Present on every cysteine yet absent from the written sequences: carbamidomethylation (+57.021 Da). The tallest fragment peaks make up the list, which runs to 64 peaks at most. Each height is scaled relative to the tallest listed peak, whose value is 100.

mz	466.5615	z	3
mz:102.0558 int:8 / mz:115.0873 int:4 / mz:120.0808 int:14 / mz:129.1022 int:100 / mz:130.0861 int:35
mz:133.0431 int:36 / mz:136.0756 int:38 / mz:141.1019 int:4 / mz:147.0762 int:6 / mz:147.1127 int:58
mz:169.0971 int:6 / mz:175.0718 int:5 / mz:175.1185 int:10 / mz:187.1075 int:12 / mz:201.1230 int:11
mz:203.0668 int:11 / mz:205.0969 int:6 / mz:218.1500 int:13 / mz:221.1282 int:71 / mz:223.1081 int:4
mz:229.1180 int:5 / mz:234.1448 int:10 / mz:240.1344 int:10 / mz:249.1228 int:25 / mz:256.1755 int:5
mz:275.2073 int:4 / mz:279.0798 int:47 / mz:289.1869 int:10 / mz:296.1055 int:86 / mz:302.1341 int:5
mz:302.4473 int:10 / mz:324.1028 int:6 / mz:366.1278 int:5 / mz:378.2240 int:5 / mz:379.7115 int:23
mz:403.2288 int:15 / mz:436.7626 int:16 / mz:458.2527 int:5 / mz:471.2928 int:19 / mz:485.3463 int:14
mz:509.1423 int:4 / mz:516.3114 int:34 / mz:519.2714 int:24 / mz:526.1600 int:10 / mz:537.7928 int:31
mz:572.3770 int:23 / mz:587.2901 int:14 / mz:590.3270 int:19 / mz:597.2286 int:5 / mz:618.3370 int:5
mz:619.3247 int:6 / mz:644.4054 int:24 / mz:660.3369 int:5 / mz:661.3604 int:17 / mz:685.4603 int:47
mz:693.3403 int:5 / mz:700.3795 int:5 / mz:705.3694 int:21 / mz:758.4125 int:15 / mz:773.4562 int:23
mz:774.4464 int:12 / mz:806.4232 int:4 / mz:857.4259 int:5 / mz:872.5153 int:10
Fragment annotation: 147.1127 y1+ +K, 218.1500 y2+ +A, 289.1869 y3+ +A, 403.2288 y4+ +N, 516.3114 y5+ +L, 644.4054 y6+ +K, 773.4562 y7+ +E, 872.5153 y8+ +V, 436.7626 y8++, 537.7928 y10++ +SD, 619.3247 y11++ +Y, 324.1028 b2+ +CY, 526.1600 b4+ +SD, 129.1022 y1-H2O+, 130.0861 y1-NH3+, 201.1230 y2-NH3+, 378.2240 y7-H2O++, 133.0431 a1+, 296.1055 a2+, 175.0718 int SD-CO, 203.0668 int SD, 229.1180 int VE, 302.1341 int SDV, 366.1278 int YSD, 102.0558 immonium E, 136.0756 immonium Y
ID: CYSDVEKLNAAK
Estimated confidence: very high
Modified residues: only the fixed ones | Theoretical neutral mass: 1396.6657 Da | Precursor error: -2.1 ppm | Intensity explained: 53% | Bonds covered: 10 of 11 | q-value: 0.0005 | Protein match: Hemopexin (HPX, P02790) | Taxon: Homo sapiens | Observed mass: 1396.663 Da | Cleavage: one end was not made by the enzyme

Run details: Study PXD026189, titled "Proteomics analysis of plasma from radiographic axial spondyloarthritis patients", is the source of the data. Origin (species): Homo sapiens. The protease used was trypsin. Acquisition was done on Q Exactive HF.